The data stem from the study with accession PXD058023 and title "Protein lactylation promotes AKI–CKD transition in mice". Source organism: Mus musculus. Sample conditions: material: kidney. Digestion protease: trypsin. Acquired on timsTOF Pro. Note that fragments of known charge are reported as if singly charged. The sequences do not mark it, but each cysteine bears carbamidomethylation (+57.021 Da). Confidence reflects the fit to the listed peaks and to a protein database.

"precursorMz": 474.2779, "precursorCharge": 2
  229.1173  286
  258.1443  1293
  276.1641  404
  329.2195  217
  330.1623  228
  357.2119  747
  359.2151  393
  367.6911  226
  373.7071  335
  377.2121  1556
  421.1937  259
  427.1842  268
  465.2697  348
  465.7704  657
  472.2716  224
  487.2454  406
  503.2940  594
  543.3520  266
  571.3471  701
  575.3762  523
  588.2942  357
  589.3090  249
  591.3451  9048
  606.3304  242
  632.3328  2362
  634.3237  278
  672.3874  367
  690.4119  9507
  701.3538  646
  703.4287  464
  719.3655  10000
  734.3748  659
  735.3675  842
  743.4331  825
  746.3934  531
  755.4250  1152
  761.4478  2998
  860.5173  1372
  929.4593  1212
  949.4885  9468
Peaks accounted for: y2 276.1641; y3 377.2121; y4 591.3451; y5 690.4119; y6 761.4478; y7 860.5173; b3 258.1443; b4 357.2119; b5 571.3471; b6 672.3874; y6-H2O 743.4331; b7-H2O 755.4250; a4 329.2195; a5 543.3520; precursor-H2O++ 465.2697; precursor-NH3++ 465.7704
Putative peptide: SVAVK[hydroxyisobutyryl]TTR (90%)
Modified residues: hydroxyisobutyrylation on K5
Calculated mass: 946.5447 Da
Cleavages seen: 6 of 7
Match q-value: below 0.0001
From protein: Ubiquitin carboxyl-terminal hydrolase 5 (Usp5, P56399)
Taxon: Mus musculus
Precursor neutral mass: 946.541 Da